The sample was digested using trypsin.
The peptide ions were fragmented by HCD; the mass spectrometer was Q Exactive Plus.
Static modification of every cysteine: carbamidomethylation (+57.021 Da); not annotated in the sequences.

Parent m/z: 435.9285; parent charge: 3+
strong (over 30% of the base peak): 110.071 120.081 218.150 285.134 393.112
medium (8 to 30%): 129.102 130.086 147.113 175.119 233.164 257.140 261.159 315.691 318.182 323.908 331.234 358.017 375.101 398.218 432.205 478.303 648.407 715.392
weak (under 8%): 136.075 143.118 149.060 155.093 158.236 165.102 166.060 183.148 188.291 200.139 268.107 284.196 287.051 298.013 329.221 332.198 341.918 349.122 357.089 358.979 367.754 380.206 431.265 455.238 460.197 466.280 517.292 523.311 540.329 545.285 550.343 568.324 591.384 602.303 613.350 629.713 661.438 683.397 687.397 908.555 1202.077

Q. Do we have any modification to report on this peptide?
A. The answer is no.

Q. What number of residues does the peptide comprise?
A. It has 11 residues.

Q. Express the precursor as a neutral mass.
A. Neutral mass = 3 × (m/z − 1.00728) = 1304.764 Da.

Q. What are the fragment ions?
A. 147.113 y1, 218.150 y2, 331.234 y3, 478.303 y4, 591.384 y5, 648.407 y6, 908.555 y8, 523.311 y9++, 261.159 b2, 398.218 b3, 545.285 b4, 715.392 b6, 129.102 y1-H2O, 130.086 y1-NH3, 200.139 y2-H2O, 380.206 b3-H2O, 233.164 a2, 517.292 a4, 687.397 a6, 257.140 internal FH-CO, 284.196 internal LGI, 285.134 internal FH, 318.182 internal FLG, 332.198 internal FLA, 431.265 internal FLGI, 432.205 internal FHF, 455.238 internal HFLG, 110.071 immonium H, 120.081 immonium F

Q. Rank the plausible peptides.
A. LFHFLGIFLAK
Conf.: 0.99

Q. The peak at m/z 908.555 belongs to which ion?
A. That peak, m/z 908.555, is y8: the last 8 residues (FLGIFLAK), charge 1+.